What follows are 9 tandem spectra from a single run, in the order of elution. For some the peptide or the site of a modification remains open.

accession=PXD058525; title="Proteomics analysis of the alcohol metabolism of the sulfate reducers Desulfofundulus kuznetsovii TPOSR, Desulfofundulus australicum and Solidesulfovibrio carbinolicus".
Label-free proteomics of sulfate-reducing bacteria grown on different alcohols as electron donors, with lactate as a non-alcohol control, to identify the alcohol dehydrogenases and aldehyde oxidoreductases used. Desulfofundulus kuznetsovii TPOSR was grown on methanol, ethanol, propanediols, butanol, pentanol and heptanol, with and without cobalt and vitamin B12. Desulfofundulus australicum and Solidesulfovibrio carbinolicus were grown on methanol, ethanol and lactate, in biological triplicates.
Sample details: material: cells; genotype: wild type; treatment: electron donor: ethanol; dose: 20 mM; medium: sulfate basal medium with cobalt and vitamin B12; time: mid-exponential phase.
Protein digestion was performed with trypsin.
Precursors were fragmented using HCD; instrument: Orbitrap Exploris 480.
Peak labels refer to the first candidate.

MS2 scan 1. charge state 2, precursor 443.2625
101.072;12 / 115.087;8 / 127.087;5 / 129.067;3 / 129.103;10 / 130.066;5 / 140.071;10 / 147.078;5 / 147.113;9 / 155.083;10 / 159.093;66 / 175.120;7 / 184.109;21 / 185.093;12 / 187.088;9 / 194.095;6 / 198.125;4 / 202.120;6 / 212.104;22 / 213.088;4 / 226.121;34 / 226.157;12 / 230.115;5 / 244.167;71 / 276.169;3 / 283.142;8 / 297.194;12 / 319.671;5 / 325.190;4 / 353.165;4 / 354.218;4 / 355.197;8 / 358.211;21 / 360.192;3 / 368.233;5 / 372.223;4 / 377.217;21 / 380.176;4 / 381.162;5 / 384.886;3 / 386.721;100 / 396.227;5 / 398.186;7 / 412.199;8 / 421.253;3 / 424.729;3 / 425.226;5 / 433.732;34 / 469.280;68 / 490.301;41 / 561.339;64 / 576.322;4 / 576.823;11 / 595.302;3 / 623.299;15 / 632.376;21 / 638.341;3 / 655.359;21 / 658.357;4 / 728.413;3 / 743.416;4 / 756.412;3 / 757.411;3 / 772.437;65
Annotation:
175.120  y1
194.095  internal-GT(-18.01)A-H2O
212.104  internal-GT(-18.01)A
226.121  internal-T(-18.01)AA
226.157  a3
276.169  y2
283.142  internal-GT(-18.01)AA
297.194  a4
325.190  b4
358.211  y7++
360.192  y3-NH3
368.233  a5
377.217  y3
386.721  y8++
396.227  b5
490.301  y4
561.339  y5
632.376  y6
772.437  y8
Possible peptides:
  IGT(-18.01)AALTTR | 90%
Mods: dehydration on T3 | Theoretical neutral mass: 884.5080 Da | Share of listed intensity explained: 47% | Protein match: Serine hydroxymethyltransferase (glyA, A0A4P6HII6)

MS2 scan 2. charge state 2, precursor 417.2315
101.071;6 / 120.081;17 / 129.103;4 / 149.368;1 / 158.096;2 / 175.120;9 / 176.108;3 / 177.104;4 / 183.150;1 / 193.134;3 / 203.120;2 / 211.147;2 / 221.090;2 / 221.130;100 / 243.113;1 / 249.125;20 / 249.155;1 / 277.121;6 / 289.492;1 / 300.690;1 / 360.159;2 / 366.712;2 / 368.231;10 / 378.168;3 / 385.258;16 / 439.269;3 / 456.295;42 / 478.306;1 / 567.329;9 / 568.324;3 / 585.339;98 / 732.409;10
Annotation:
120.081  immonium F
175.120  y1
183.150  internal-PL-CO
211.147  internal-PL
221.130  a2
249.125  b2
277.121  internal-FE
360.159  b3-H2O
366.712  y6++
368.231  y3-NH3
378.168  b3
385.258  y3
439.269  y4-NH3
456.295  y4
567.329  y5-H2O
585.339  y5
732.409  y6
Possible peptides:
  TFEAPLR | 99%
Mods: none | Theoretical neutral mass: 832.4443 Da | Share of listed intensity explained: 91% | Protein match: DNA-directed RNA polymerase subunit beta (rpoB, A0A4P6HLU9)

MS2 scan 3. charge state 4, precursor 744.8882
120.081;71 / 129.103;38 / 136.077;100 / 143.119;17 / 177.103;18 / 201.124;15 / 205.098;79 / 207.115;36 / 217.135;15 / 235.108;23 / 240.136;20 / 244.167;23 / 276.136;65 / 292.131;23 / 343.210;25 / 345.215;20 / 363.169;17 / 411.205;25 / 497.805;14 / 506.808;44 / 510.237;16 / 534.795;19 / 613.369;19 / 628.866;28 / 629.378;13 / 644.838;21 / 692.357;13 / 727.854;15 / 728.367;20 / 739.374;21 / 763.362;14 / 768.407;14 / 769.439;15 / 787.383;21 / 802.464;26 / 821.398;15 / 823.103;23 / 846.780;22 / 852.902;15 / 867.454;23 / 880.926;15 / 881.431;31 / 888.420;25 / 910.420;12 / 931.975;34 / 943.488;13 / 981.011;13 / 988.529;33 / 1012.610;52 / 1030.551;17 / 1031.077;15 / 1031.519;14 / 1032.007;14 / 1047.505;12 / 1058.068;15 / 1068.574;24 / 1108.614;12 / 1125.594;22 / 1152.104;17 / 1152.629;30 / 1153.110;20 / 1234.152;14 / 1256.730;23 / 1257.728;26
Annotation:
120.081  immonium F
129.103  y1-H2O
136.077  immonium Y
177.103  a2
201.124  internal-TV
205.098  b2
207.115  internal-AY-CO
235.108  internal-AY
244.167  y2
276.136  b3
292.131  internal-GAY
345.215  y3
363.169  internal-GAYA
497.805  y9-H2O++
506.808  y9++
510.237  b5
628.866  y11++
768.407  y21+++
802.464  y7
943.488  y26+++
1012.610  y9
1058.068  y19++
1108.614  y20++
1152.104  y21++
1256.730  y11
1257.728  y11 13C
Possible peptides:
  FGAYAYSTGPGPHYHLPFPIETVKTPK picked at isotope +1 | 90%
Mods: none | Theoretical neutral mass: 2974.5018 Da | Share of listed intensity explained: 53% | Protein match: Protein HflK (hflK, A0A4P6HPJ5)

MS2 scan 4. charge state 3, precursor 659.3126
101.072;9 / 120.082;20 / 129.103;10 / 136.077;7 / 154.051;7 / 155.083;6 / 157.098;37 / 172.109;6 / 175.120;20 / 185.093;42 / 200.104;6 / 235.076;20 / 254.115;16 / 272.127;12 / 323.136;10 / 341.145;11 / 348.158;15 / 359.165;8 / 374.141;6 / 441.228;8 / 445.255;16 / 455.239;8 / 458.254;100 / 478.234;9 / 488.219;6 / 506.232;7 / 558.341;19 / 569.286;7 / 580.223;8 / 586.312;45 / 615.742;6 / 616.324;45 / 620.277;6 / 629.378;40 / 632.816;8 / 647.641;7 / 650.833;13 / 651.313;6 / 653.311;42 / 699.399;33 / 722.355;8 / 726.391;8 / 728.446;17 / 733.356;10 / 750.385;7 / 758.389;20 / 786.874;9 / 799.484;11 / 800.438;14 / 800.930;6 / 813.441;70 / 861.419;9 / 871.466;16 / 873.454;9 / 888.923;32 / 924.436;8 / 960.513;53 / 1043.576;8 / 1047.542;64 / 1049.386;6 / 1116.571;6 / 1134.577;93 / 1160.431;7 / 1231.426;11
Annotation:
101.072  a1
120.082  immonium F
136.077  immonium Y
172.109  a2
175.120  y1
200.104  b2
445.255  y4
558.341  y5
620.277  b6
629.378  y6
653.311  parent-H2O+++
722.355  y13++
728.446  y7
786.874  y14++
799.484  y8
888.923  y16++
924.436  y17++
1049.386  b9
1160.431  b10-NH3
Possible peptides:
  QAGFESYDEQAVALAAQR with a sodium ion in place of a proton (+21.982 Da); the site is not settled | 90%
Protein match: Phosphoenolpyruvate synthase (C3Y92_12885, A0A4P6HLI7)

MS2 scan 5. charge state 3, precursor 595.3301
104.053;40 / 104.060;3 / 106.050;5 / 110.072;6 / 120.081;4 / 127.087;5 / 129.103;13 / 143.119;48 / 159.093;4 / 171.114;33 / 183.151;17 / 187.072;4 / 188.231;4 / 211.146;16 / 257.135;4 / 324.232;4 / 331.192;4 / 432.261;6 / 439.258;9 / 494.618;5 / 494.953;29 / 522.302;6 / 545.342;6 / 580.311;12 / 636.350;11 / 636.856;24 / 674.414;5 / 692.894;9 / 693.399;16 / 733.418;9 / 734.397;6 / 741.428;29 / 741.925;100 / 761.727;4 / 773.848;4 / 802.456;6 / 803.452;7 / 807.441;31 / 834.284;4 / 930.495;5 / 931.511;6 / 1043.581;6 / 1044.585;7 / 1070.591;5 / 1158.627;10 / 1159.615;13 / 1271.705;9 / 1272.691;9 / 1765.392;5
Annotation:
104.053  immonium M
129.103  y1-H2O
143.119  a2
171.114  b2
183.151  internal-PL-CO
211.146  internal-PL
324.232  internal-PLL
432.261  y3
439.258  internal-PLLD
494.953  y12+++
545.342  y4
580.311  y9++
636.856  y10++
693.399  y11++
733.418  y12-NH3++
741.925  y12++
802.456  y6
807.441  y13++
931.511  y7
1044.585  y8
1159.615  y9
1272.691  y10
Possible peptides:
  AVMPLLDLQ(+0.98)EQLREK | 95%
Mods: deamidation on Q9 | Theoretical neutral mass: 1782.9550 Da | Share of listed intensity explained: 72% | Protein match: Polyribonucleotide nucleotidyltransferase (pnp, A0A4V0YQN0)

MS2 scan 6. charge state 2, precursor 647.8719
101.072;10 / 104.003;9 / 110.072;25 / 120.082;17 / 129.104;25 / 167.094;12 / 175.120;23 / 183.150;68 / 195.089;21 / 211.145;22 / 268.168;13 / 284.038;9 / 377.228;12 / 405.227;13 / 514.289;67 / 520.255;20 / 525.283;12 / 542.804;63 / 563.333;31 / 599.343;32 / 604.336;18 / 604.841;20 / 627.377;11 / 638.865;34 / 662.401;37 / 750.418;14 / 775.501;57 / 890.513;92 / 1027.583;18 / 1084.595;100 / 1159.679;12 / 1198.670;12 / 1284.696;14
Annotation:
101.072  immonium Q
110.072  immonium H
120.082  immonium F
167.094  internal-GH-CO
175.120  y1
183.150  a2
195.089  internal-GH
211.145  b2
268.168  b3
405.227  b4
514.289  y8++
520.255  b5
542.804  y9++
563.333  y4
599.343  y10++
638.865  parent-H2O++
662.401  y5
890.513  y7
1027.583  y8
1084.595  y9
Possible peptides:
  PLGHDLVQLFR | 99%
Mods: none | Theoretical neutral mass: 1293.7194 Da | Share of listed intensity explained: 76% | Protein match: ModE family transcriptional regulator (C3Y92_01160, A0A4P6HJE9)

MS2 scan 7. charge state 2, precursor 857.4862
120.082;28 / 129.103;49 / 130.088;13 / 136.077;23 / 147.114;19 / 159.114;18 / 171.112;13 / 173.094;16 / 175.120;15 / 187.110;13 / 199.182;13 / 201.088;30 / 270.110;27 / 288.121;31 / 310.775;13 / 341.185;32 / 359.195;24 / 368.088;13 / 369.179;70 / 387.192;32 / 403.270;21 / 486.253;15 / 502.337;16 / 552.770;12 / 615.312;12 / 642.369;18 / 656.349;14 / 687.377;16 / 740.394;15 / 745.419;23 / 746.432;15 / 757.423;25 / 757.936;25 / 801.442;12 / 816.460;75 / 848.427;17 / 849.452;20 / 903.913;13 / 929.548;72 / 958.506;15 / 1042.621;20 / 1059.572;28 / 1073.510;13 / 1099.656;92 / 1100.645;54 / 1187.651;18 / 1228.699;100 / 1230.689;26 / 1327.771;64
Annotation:
129.103  y1-H2O
130.088  y1-NH3
147.114  y1
159.114  internal-SV-CO
171.112  internal-GL
173.094  a2
187.110  internal-SV
201.088  b2
270.110  b3-H2O
288.121  b3
359.195  a4
369.179  b4-H2O
387.192  b4
403.270  y4
486.253  b5
502.337  y5
745.419  y7
816.460  y8
929.548  y9
1042.621  y10
1099.656  y11
1228.699  y12
1327.771  y13
Possible peptides:
  AESVVEGLLAQDVAGKK | 90%
Mods: none | Theoretical neutral mass: 1712.9309 Da | Share of listed intensity explained: 63% | Protein match: uroporphyrinogen-III C-methyltransferase (cobA, A0A4P6HFI2)

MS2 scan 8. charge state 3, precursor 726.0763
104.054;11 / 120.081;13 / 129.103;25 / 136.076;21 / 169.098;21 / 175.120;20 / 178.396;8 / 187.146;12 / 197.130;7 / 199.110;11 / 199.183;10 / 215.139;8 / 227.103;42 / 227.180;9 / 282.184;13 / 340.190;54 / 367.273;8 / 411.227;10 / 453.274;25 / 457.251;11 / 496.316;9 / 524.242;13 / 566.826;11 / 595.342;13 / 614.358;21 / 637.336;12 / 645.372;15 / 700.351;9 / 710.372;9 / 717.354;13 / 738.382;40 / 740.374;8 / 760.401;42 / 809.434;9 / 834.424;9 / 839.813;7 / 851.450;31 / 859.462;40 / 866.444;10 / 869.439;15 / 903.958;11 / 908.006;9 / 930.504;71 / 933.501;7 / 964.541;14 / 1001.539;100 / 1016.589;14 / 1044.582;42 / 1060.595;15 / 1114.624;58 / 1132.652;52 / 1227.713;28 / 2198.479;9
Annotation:
104.054  immonium M
136.076  immonium Y
169.098  internal-PA
175.120  y1
187.146  internal-TI-CO
197.130  internal-TI-H2O
215.139  internal-TI
282.184  internal-IPA
457.251  b8-H2O++
496.316  internal-PALIT
524.242  y4
566.826  y10++
614.358  y11-H2O++
637.336  y5
717.354  b6
738.382  y6
834.424  y7-NH3
851.450  y7
964.541  y8
1001.539  b18++
1016.589  a9
1044.582  b9
1114.624  y10-H2O
1132.652  y10
1227.713  y11-H2O
Possible peptides:
  TMEQK(+42.05)GTIIPALITIYADR | 35%
  none of these | 65%

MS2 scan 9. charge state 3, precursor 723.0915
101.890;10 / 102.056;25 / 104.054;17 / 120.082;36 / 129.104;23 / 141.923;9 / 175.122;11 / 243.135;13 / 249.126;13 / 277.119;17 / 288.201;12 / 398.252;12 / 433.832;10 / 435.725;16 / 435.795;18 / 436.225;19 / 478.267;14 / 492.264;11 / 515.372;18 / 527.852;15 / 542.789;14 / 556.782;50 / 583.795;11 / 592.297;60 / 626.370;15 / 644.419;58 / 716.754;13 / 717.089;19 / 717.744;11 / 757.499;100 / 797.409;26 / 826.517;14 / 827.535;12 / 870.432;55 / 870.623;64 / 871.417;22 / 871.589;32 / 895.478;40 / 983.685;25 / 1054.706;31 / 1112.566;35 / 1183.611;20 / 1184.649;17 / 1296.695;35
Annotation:
102.056  immonium E
175.122  y1
243.135  internal-IE
288.201  y2
398.252  b3
435.725  b7++
435.795  y7++
436.225  b7++ 13C
492.264  b8++
515.372  y4
527.852  y9++
556.782  b9++
583.795  b10-NH3++
592.297  b10++
626.370  b5
644.419  y5
716.754  parent-H2O+++
717.089  parent-NH3+++
757.499  y6
870.432  b7
983.685  y8
1054.706  y9
1112.566  b9
1183.611  b10
1296.695  b11
Possible peptides:
  QRILDEDIEALILEKVLR picked at isotope +1 | 99%
Mods: none | Theoretical neutral mass: 2165.2420 Da | Share of listed intensity explained: 63% | Protein match: 2-isopropylmalate synthase (leuA, A0A4P6HM07)